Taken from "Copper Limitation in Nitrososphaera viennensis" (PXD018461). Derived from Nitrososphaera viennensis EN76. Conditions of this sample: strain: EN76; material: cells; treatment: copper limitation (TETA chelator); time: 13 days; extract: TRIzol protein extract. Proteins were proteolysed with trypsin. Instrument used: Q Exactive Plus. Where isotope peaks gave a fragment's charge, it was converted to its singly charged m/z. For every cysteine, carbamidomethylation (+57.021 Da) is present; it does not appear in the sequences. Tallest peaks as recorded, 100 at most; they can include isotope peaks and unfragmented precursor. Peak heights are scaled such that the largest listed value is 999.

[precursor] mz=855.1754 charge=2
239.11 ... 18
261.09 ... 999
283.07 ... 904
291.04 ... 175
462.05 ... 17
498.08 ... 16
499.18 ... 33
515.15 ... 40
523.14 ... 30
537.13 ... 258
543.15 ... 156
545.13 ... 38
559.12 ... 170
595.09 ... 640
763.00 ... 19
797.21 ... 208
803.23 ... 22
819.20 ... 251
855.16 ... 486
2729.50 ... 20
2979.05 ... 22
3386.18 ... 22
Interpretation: unknown